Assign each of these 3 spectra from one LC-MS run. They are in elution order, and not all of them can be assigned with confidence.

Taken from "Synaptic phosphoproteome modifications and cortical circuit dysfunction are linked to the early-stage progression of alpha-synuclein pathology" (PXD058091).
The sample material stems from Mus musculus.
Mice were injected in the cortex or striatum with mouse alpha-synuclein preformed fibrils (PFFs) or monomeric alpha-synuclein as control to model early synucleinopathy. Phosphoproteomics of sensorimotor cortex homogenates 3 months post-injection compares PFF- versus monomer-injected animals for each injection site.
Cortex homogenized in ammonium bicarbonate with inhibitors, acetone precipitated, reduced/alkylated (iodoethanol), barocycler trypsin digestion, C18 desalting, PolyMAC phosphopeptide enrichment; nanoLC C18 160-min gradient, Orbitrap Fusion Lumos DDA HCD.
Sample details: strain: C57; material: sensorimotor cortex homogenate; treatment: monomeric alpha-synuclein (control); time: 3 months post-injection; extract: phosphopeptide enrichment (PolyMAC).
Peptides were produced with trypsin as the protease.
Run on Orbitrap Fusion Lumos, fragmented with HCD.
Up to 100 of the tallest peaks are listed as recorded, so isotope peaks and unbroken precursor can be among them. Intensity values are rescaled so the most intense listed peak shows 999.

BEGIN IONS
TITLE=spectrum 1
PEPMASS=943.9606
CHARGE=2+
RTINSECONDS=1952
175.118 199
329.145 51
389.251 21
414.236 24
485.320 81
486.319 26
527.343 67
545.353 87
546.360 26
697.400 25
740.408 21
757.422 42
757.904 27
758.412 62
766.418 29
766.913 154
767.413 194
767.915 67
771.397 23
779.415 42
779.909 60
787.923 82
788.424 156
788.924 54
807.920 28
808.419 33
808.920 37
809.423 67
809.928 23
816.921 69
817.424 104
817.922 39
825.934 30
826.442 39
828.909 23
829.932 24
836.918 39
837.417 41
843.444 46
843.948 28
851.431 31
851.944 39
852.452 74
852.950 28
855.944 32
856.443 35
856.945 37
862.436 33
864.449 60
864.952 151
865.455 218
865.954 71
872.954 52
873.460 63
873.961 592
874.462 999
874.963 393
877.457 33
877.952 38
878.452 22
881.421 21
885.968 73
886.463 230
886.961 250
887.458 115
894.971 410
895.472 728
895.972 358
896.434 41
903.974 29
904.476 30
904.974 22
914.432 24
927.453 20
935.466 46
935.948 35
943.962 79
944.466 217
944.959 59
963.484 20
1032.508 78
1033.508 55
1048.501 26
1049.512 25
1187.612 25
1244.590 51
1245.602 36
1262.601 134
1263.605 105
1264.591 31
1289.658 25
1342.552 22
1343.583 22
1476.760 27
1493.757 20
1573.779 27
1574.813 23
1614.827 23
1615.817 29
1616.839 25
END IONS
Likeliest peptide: VDNLTYRTS(+79.97)PDTLRR - 98%
Fragment matches: 175.118 -> y1, 329.145 -> b3, 527.343 -> y4-H2O, 545.353 -> y4, 546.360 -> y4 isotope, 740.408 -> y6-NH3, 757.422 -> y6, 787.923 -> y13-H3PO4++, 807.920 -> b14-H3PO4++, 808.419 -> b14-H3PO4++ isotope, 808.920 -> b14-H3PO4++ 2nd isotope, 809.423 -> b14-H3PO4++ 3rd isotope, 826.442 -> y7-H3PO4, 836.918 -> y13++, 837.417 -> y13++ isotope, 862.436 -> b7, 894.971 -> prec-H3PO4++, 895.472 -> prec-H3PO4++ isotope, 895.972 -> prec-H3PO4++ 2nd isotope, 943.962 -> prec++, 963.484 -> b8, 1032.508 -> b9-H3PO4, 1033.508 -> b9-H3PO4 isotope, 1244.590 -> b11-H3PO4, 1245.602 -> b11-H3PO4 isotope, 1342.552 -> b11, 1574.813 -> y13-H3PO4, 1614.827 -> b14-H3PO4, 1615.817 -> b14-H3PO4 isotope

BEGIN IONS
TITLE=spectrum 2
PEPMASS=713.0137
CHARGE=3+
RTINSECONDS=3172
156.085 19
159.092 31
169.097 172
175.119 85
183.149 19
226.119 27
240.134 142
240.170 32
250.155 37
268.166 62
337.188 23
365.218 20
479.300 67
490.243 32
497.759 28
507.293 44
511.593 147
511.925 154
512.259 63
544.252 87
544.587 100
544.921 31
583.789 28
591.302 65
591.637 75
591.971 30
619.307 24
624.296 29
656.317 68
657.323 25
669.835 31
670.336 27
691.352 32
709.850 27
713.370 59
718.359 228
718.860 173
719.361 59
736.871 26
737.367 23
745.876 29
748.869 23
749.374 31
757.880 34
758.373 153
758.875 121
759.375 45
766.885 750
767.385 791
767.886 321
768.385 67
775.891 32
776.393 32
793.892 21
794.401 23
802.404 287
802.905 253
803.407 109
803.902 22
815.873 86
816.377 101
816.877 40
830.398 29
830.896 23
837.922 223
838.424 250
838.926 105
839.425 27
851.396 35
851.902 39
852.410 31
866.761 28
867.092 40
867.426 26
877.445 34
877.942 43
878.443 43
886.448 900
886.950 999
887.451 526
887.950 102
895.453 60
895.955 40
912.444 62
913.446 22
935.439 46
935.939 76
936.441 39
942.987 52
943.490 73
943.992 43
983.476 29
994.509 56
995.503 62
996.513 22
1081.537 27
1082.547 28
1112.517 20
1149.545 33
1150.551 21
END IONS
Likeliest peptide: GPLPAAPPTAPERQPS(+79.97)WER - 99%
Fragment matches: 159.092 -> imm(W), 169.097 -> int PA, 175.119 -> y1, 226.119 -> int QP, 240.134 -> int PAA, 240.170 -> a3, 250.155 -> b3-H2O, 268.166 -> b3, 337.188 -> int PAAP, 365.218 -> b4, 479.300 -> a6, 490.243 -> y3, 507.293 -> b6, 583.789 -> y9-H3PO4++, 619.307 -> y10-H3PO4++, 656.317 -> y5-H3PO4, 657.323 -> y5-H3PO4 isotope, 669.835 -> y11-H3PO4++, 670.336 -> y11-H3PO4++ isotope, 718.359 -> y12-H3PO4++, 718.860 -> y12-H3PO4++ isotope, 719.361 -> y12-H3PO4++ 2nd isotope, 766.885 -> y13-H3PO4++, 767.385 -> y13-H3PO4++ isotope, 767.886 -> y13-H3PO4++ 2nd isotope, 768.385 -> y13-H3PO4++ 3rd isotope, 802.404 -> y14-H3PO4++, 802.905 -> y14-H3PO4++ isotope, 803.407 -> y14-H3PO4++ 2nd isotope, 803.902 -> y14-H3PO4++ 3rd isotope, 815.873 -> y13++, 816.377 -> y13++ isotope, 816.877 -> y13++ 2nd isotope, 837.922 -> y15-H3PO4++, 838.424 -> y15-H3PO4++ isotope, 838.926 -> y15-H3PO4++ 2nd isotope, 839.425 -> y15-H3PO4++ 3rd isotope, 851.396 -> y14++, 851.902 -> y14++ isotope, 852.410 -> y14++ 2nd isotope, 886.448 -> y16-H3PO4++, 886.950 -> y16-H3PO4++ isotope, 887.451 -> y16-H3PO4++ 2nd isotope, 887.950 -> y16-H3PO4++ 3rd isotope, 935.439 -> y16++, 935.939 -> y16++ isotope, 936.441 -> y16++ 2nd isotope, 942.987 -> y17-H3PO4++, 943.490 -> y17-H3PO4++ isotope, 943.992 -> y17-H3PO4++ 2nd isotope, 983.476 -> y17-NH3++

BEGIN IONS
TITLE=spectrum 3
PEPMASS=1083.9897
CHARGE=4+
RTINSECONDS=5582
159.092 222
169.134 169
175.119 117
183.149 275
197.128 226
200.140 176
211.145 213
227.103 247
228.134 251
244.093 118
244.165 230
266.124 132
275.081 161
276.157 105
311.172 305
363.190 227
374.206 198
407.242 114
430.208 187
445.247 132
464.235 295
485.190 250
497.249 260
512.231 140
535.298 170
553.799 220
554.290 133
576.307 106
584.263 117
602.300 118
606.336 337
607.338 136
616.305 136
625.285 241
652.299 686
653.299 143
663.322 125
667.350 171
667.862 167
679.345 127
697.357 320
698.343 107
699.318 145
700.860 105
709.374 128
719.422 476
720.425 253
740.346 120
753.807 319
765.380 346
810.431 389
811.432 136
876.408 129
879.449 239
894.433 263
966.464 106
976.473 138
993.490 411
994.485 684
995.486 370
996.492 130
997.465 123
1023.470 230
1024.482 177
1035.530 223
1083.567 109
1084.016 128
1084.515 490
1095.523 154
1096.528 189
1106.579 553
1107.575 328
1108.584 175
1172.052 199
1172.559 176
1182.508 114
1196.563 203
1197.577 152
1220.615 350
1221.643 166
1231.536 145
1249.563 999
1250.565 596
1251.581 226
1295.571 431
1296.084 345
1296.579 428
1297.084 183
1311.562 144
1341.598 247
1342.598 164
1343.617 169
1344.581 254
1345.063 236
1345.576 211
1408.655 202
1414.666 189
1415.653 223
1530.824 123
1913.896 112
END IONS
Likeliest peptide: GLVHQAIC(+57.02)NLNITLPIYAKES(+79.97)ES(+79.97)DQEPEEEIGMTSEK - 25%; else GLVHQAIC(+57.02)NLNIT(+79.97)LPIYAKES(+79.97)ESDQEPEEEIGMTSEK - 20%; else GLVHQAIC(+57.02)NLNIT(+79.97)LPIYAKESES(+79.97)DQEPEEEIGMTSEK - 15%; else GLVHQAIC(+57.02)NLNITLPIY(+79.97)AKES(+79.97)ESDQEPEEEIGMTSEK - 15%
Fragment matches, assuming the first: 276.157 -> y2, 363.190 -> y3, 374.206 -> int PIY, 407.242 -> b4, 445.247 -> int PIYA, 464.235 -> y4, 485.190 -> int EPEE, 497.249 -> b9++, 512.231 -> y9++, 535.298 -> b5, 553.799 -> b10++, 602.300 -> b11-NH3++, 606.336 -> b6, 607.338 -> b6 isotope, 625.285 -> y11++, 652.299 -> y6, 653.299 -> y6 isotope, 667.350 -> b12++, 709.374 -> b13-NH3++, 719.422 -> b7, 720.425 -> b7 isotope, 765.380 -> y7, 876.408 -> y8-H2O, 879.449 -> b8, 894.433 -> y8, 976.473 -> b9-NH3, 993.490 -> b9, 1023.470 -> y9, 1024.482 -> y9 isotope, 1106.579 -> b10, 1107.575 -> b10 isotope, 1108.584 -> b10 2nd isotope, 1220.615 -> b11, 1231.536 -> y11-H2O, 1249.563 -> y11, 1250.565 -> y11 isotope, 1344.581 -> y23-H3PO4++, 1530.824 -> b14-NH3